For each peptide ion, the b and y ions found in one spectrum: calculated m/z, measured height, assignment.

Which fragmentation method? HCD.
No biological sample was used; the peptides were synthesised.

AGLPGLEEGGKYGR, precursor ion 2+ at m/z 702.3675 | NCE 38
-----
(129.066, 2) <b2>
(175.119, 15) <y1>
(232.140, 13) <y2>
(242.150, 7) <b3>
(339.203, 1) <b4>
(383.696, 7) <y7²⁺>
(395.204, 18) <y3>
(448.217, 8) <y8²⁺>
(504.759, 11) <y9²⁺>
(505.269, 4) <b11²⁺>
(523.299, 7) <y4>
(533.270, 24) <y10²⁺>
(580.320, 19) <y5>
(581.796, 96) <y11²⁺>
(637.342, 99) <y6>
(638.351, 24) <b7>
(766.384, 90) <y7>
(767.393, 24) <b8>
(895.427, 100) <y8>
(1008.511, 31) <y9>
(1009.531, 11) <b11>
(1065.532, 96) <y10>
(1162.585, 82) <y11>
-----

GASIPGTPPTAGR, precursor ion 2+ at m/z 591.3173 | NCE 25
-----
(216.098, 10) <b3>
(299.669, 2) <y6²⁺>
(329.182, 10) <b4>
(427.230, 47) <y9²⁺>
(483.772, 3) <y10²⁺>
(584.304, 2) <b7>
(598.331, 15) <y6>
(699.378, 2) <y7>
(756.400, 4) <y8>
(853.453, 100) <y9>
-----

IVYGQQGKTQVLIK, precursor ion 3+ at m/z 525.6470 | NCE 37
-----
(147.113, 100) <y1>
(213.160, 82) <b2>
(260.197, 86) <y2>
(373.281, 24) <y3>
(472.349, 20) <y4>
(600.359, 50) <y11²⁺>
(681.891, 64) <y12²⁺>
(701.456, 41) <y6>
(731.425, 10) <y13²⁺>
(829.551, 6) <y7>
(886.572, 75) <y8>
(1014.631, 24) <y9>
(1103.584, 30) <b10>
(1199.711, 9) <y11>
-----

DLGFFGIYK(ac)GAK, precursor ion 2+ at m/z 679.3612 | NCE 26
-----
(147.113, 3) <y1>
(229.118, 23) <b2>
(275.171, 9) <y3>
(286.140, 35) <b3>
(433.208, 17) <b4>
(445.277, 8) <y4>
(463.261, 13) <y8²⁺>
(536.795, 5) <y9²⁺>
(565.306, 6) <y10²⁺>
(580.277, 9) <b5>
(608.340, 26) <y5>
(621.848, 5) <y11²⁺>
(637.298, 2) <b6>
(721.424, 10) <y6>
(750.382, 4) <b7>
(778.446, 80) <y7>
(913.445, 1) <b8>
(925.514, 100) <y8>
(1072.583, 17) <y9>
(1083.551, 1) <b9>
(1129.604, 51) <y10>
(1211.609, 1) <b11>
-----

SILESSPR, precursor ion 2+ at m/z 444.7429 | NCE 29
-----
(175.119, 2) <y1>
(201.123, 30) <b2>
(272.172, 3) <y2>
(314.207, 3) <b3>
(344.685, 3) <y6²⁺>
(359.204, 5) <y3>
(446.236, 44) <y4>
(575.278, 46) <y5>
(688.362, 100) <y6>
-----

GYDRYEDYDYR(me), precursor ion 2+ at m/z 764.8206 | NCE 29
-----
(189.135, 7) <y1>
(221.092, 1) <b2>
(352.198, 100) <y2>
(492.220, 3) <b4>
(597.265, 16) <y8²⁺>
(630.288, 16) <y4>
(655.283, 2) <b5>
(745.315, 4) <y5>
(784.326, 3) <b6>
(874.358, 3) <y6>
(899.353, 23) <b7>
(1037.421, 8) <y7>
(1177.443, 88) <b9>
(1340.507, 5) <b10>
-----

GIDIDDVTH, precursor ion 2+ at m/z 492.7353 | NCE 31
-----
(156.077, 39) <y1>
(171.113, 41) <b2>
(257.124, 54) <y2>
(286.140, 41) <b3>
(356.193, 9) <y3>
(471.220, 13) <y4>
(586.247, 50) <y5>
(699.331, 27) <y6>
(814.358, 100) <y7>
-----

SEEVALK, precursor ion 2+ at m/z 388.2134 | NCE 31
-----
(147.113, 78) <y1>
(217.082, 60) <b2>
(260.197, 71) <y2>
(331.234, 79) <y3>
(346.124, 16) <b3>
(430.302, 40) <y4>
(559.345, 100) <y5>
(688.388, 22) <y6>
-----

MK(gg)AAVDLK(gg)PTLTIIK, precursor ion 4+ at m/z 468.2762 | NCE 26
-----
(147.113, 21) <y1>
(187.144, 22) <y3²⁺>
(187.596, 3) <b2²⁺>
(223.115, 3) <b3²⁺>
(237.668, 10) <y4²⁺>
(258.634, 9) <b4²⁺>
(260.197, 29) <y2>
(308.168, 3) <b5²⁺>
(362.531, 4) <b8³⁺>
(365.681, 7) <b6²⁺>
(373.281, 21) <y3>
(374.186, 14) <b2>
(393.260, 43) <y7²⁺>
(422.223, 3) <b7²⁺>
(445.223, 16) <b3>
(474.329, 63) <y4>
(514.329, 34) <y8²⁺>
(516.260, 54) <b4>
(543.292, 8) <b8²⁺>
(570.871, 21) <y9²⁺>
(575.331, 4) <b14³⁺>
(587.413, 16) <y5>
(615.328, 28) <b5>
(628.385, 19) <y10²⁺>
(642.342, 25) <b10²⁺>
(677.919, 10) <y11²⁺>
(688.460, 13) <y6>
(698.884, 5) <b11²⁺>
(730.355, 32) <b6>
(785.513, 100) <y7>
(843.439, 10) <b7>
(1027.651, 5) <y8>
(1085.577, 7) <b8>
-----

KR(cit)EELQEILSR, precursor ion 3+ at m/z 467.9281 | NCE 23
-----
(175.119, 6) <y1>
(188.121, 3) <y3²⁺>
(244.663, 9) <y4²⁺>
(262.151, 32) <y2>
(272.640, 3) <b4²⁺>
(286.187, 1) <b2>
(329.182, 11) <b5²⁺>
(373.214, 6) <y6²⁺>
(375.235, 92) <y3>
(393.211, 11) <b6²⁺>
(415.230, 3) <b3>
(457.733, 14) <b7²⁺>
(488.319, 63) <y4>
(544.273, 52) <b4>
(617.362, 100) <y5>
(657.357, 45) <b5>
(745.420, 16) <y6>
(785.415, 14) <b6>
(914.458, 25) <b7>
(1027.542, 3) <b8>
-----

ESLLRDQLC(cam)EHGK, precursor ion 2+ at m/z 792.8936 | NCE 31
-----
(204.134, 38) <y2>
(341.193, 62) <y3>
(470.236, 12) <y4>
(630.266, 12) <y5>
(691.330, 62) <b11²⁺>
(714.378, 25) <b6>
(719.841, 75) <b12²⁺>
(728.372, 75) <y12²⁺>
(743.350, 12) <y6>
(871.409, 12) <y7>
(955.521, 25) <b8>
(1115.551, 25) <b9>
(1244.594, 100) <b10>
(1381.653, 25) <b11>
-----

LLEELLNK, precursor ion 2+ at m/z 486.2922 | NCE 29
-----
(147.113, 3) <y1>
(227.175, 31) <b2>
(261.156, 19) <y2>
(356.218, 4) <b3>
(374.240, 11) <y3>
(429.750, 4) <y7²⁺>
(485.261, 7) <b4>
(487.324, 11) <y4>
(598.345, 5) <b5>
(616.366, 18) <y5>
(745.409, 100) <y6>
(858.493, 29) <y7>
-----

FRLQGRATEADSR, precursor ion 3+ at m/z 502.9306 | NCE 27
-----
(175.119, 1) <y1>
(262.151, 54) <y2>
(379.725, 2) <b6²⁺>
(448.215, 2) <y4>
(530.288, 2) <b9²⁺>
(602.307, 4) <y11²⁺>
(623.320, 100) <b11²⁺>
(666.836, 2) <b12²⁺>
-----

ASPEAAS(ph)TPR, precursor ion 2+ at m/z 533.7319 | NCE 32
-----
(159.076, 7) <b2>
(175.119, 3) <y1>
(272.172, 8) <y2>
(373.219, 6) <y3>
(385.172, 2) <b4>
(454.697, 100) <y8²⁺>
(456.209, 1) <b5>
(498.213, 4) <y9²⁺>
(540.218, 3) <y4>
(611.255, 3) <y5>
(682.292, 18) <y6>
(811.335, 6) <y7>
(908.387, 7) <y8>
-----